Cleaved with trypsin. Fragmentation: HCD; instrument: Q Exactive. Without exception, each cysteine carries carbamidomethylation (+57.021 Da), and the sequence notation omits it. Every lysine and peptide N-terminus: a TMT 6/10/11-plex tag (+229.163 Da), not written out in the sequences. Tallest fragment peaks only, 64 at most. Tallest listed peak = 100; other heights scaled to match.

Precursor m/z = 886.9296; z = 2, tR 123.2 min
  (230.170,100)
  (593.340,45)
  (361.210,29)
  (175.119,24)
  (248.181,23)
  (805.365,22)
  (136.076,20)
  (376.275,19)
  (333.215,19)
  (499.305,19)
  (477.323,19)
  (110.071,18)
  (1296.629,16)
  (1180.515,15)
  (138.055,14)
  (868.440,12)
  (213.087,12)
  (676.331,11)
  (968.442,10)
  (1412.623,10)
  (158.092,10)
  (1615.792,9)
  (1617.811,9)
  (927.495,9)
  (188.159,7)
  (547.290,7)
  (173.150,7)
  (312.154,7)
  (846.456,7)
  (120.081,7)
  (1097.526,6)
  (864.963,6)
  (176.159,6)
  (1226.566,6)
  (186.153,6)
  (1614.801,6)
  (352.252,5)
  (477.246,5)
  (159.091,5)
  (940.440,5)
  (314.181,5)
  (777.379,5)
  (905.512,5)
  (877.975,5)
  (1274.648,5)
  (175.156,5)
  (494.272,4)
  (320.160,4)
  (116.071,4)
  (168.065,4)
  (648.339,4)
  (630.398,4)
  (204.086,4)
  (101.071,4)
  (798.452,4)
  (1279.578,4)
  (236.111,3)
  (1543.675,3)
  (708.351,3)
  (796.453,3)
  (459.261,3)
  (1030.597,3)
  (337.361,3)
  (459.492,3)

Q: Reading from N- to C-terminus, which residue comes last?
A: Residue: arginine (R).

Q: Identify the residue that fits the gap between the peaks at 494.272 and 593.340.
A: A gap of 99.068 fits valine (V), residue mass 99.068.

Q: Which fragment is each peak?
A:
y1 +R	175.119
y4 +YGV	494.272
y5 +V	593.340
y9	1097.526
y10 +E	1226.566
b1 +M	361.210
b2 +W	547.290
b3 +E	676.331
b5 +EY	968.442
b7 +PD	1180.515
b8 +V	1279.578
y1-NH3	158.092
y3-NH3	314.181
y4-NH3	477.246
a1	333.215
a3	648.339
a5	940.440
int. PDV	312.154
int. VYG	320.160
immonium Y	136.076
immonium W	159.091
cleaved tag	230.170

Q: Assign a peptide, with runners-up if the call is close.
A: MWEEYPDVYGVR (confidence 99%)

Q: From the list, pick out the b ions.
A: b1, b2, b3, b5, b7 and b8.

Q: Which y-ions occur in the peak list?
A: y1, y4, y5, y9 and y10.